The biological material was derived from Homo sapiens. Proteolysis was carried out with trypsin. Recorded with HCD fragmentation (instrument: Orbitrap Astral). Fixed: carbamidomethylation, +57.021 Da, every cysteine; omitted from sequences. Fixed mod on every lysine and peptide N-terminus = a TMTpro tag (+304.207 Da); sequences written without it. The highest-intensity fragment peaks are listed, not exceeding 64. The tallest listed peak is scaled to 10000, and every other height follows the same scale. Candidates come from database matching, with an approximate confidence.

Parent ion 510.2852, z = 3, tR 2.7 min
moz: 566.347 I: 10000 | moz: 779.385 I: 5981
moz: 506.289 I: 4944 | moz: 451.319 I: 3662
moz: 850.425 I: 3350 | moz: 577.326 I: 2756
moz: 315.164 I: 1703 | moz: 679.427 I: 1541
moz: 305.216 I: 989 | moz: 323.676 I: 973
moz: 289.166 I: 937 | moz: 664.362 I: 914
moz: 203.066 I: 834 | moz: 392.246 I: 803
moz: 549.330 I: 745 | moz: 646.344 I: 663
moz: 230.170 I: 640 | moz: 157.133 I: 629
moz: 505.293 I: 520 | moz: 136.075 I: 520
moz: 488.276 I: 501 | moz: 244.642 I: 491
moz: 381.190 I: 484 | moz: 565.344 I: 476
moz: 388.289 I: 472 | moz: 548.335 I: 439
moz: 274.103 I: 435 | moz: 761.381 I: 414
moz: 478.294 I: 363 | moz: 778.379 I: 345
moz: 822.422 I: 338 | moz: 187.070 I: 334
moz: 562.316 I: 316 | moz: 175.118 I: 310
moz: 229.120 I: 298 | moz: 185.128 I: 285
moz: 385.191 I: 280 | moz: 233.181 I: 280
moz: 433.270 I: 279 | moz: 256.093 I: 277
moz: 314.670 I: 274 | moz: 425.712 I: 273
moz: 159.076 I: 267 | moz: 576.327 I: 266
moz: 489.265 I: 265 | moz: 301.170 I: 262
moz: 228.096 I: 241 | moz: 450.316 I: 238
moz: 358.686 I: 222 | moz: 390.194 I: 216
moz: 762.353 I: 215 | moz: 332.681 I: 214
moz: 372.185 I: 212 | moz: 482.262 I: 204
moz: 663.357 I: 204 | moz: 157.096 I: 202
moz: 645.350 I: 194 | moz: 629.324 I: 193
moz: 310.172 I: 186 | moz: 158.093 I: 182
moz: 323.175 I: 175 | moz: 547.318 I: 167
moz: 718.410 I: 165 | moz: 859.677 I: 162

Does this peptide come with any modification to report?
The answer is no.

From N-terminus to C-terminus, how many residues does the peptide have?
Residue count: 9.

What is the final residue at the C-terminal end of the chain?
Lysine, K.

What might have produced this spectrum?
1. SNASDALDK 99%

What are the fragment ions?
y2 566.347
b5 779.385
b2 506.289
y1 451.319
b6 850.425
b3 577.326
y3 679.427
cleaved tag 305.216
b4 664.362
int(SD) 203.066
b1 392.246
a3 549.330
b4-H2O 646.344
int(AL-CO) 157.133
b2-H2O 488.276
y2-H2O 548.335
int(ASD) 274.103
b5-H2O 761.381
a2 478.294
a6 822.422
int(DA) 187.070
int(LD) 229.120
int(AL) 185.128
int(ASD-H2O) 256.093
int(AS) 159.076
b2-NH3 489.265
b5-NH3 762.353

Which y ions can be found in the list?
y1, y2 and y3.